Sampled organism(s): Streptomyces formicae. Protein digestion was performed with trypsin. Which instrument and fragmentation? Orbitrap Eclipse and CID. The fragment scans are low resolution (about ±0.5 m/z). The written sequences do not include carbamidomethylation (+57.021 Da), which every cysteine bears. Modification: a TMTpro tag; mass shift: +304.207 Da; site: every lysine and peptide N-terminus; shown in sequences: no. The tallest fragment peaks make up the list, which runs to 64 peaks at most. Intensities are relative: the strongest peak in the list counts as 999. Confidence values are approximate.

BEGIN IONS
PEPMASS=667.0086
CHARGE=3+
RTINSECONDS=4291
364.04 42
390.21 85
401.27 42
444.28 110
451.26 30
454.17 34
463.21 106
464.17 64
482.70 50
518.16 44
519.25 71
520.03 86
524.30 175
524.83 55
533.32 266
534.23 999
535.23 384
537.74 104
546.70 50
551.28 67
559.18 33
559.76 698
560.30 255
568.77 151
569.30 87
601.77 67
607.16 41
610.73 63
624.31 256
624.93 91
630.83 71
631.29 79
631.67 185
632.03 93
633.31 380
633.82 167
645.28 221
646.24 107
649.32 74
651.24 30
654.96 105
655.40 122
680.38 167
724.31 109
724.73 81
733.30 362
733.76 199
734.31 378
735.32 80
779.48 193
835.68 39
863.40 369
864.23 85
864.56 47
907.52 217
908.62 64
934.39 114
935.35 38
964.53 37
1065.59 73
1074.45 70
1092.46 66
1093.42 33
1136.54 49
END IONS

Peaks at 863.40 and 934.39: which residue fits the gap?
Peak-to-peak difference 70.99; matches alanine (A), residue mass 71.04.

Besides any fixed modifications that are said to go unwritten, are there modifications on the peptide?
None.

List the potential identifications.
1. FVEVQGTAEAEPFDR (0.99)

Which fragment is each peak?
- y4, 534.23
- y6, 734.31
- y7, 863.40
- y8, 934.39
- y9 2+, 518.16
- y10, 1092.46
- y10 2+, 546.70
- y11 2+, 610.73
- b2, 551.28
- b3, 680.38
- b4, 779.48
- b4 2+, 390.21
- b5, 907.52
- b6, 964.53
- b7, 1065.59
- b8, 1136.54
- b8 2+, 568.77
- b9 2+, 633.31
- b11 2+, 733.30
- y5-H2O, 645.28
- y10-H2O, 1074.45
- y10-H2O 2+, 537.74
- y11-H2O 2+, 601.77
- b7-H2O 2+, 524.30
- b8-H2O 2+, 559.76
- b9-H2O 2+, 624.31
- b7 2+ or b2-H2O, 533.32
- y4 isotope, 535.23
- y6 isotope, 735.32
- y7 isotope, 864.23
- b5 isotope, 908.62
- y8 isotope, 935.35
- y10 isotope, 1093.42